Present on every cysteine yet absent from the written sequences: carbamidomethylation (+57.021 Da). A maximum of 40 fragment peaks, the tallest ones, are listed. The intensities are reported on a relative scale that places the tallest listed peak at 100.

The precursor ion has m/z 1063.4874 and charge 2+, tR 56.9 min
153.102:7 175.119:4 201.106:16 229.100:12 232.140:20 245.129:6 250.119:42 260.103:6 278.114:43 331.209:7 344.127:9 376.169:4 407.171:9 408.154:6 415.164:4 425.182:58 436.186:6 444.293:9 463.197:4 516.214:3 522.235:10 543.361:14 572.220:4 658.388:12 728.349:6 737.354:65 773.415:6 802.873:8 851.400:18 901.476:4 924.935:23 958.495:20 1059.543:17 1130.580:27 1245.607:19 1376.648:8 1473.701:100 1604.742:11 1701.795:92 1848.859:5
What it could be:
* NYFPMPMDATGQDDVLVGR (prob. 99%)
Mods: none; Elemental formula: C92H140N24O30S2; Share of listed intensity explained: 98%; Bonds covered: 17 of 18; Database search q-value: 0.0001; Protein match: Aspartate-semialdehyde dehydrogenase (asd, Q55512); Species: Synechocystis sp.; Precursor neutral mass: 2124.960 Da; Order not shown by the fragments: N1-Y2
Marked peaks: 175.119 = y1 | 201.106 = internal-PM-CO | 229.100 = internal-PM | 232.140 = y2 | 245.129 = internal-FP | 250.119 = a2 | 260.103 = b2-H2O | 278.114 = b2 | 331.209 = y3 | 344.127 = internal-PMD | 376.169 = internal-FPM | 407.171 = b3-H2O | 408.154 = b3-NH3 | 415.164 = internal-PMDA | 425.182 = b3 | 444.293 = y4 | 516.214 = internal-PMDAT | 522.235 = b4 | 543.361 = y5 | 572.220 = internal-PMPMD | 658.388 = y6 | 728.349 = y14-H2O(2+) | 737.354 = y14(2+) | 773.415 = y7 | 802.873 = y15(2+) | 851.400 = y16(2+) | 901.476 = y8 | 924.935 = y17(2+) | 958.495 = y9 | 1059.543 = y10 | 1130.580 = y11 | 1245.607 = y12 | 1376.648 = y13 | 1473.701 = y14 | 1604.742 = y15 | 1701.795 = y16 | 1848.859 = y17

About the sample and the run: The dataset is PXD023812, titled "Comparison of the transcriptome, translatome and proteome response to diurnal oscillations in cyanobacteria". The sample material stems from Synechocystis sp. PCC 6803 substr. GT-I. The proteins underwent trypsin digestion. Setup: Q Exactive HF, HCD.